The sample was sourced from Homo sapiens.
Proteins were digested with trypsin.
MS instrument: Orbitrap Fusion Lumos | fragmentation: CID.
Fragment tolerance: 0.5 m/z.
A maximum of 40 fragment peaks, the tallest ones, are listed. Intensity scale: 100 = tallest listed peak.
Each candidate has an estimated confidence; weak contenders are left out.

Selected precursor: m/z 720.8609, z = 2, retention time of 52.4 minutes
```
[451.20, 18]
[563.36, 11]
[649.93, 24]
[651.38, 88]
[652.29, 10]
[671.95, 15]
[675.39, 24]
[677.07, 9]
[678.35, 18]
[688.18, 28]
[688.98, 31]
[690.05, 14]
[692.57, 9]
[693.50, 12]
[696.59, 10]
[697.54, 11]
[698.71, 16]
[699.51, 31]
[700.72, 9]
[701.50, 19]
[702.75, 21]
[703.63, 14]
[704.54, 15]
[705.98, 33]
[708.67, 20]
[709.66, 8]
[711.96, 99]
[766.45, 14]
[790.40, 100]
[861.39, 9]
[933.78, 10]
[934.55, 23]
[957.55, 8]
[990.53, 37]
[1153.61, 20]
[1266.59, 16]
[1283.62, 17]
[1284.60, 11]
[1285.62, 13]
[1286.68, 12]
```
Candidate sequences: {"[TMT6plex]-GSTAEN[Deamidated]AEYLR": "99%"}
Modifications: a TMT 6/10/11-plex tag on the N-terminus and deamidation on N6
Calculated monoisotopic mass: 1439.7095 Da
Precursor mass error: -1.6 ppm
Explained intensity: 49%
Backbone bonds with an ion: 6 of 10
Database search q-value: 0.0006
Species: Homo sapiens
Observed mass: 1439.707 Da
Labelled peaks: 451.20 = y3; 563.36 = y4-NH3; 651.38 = y5; 652.29 = y5 isotope; 675.39 = b5; 711.96 = precursor-H2O++; 766.45 = y6; 790.40 = b6; 861.39 = b7; 990.53 = b8; 1153.61 = b9; 1266.59 = b10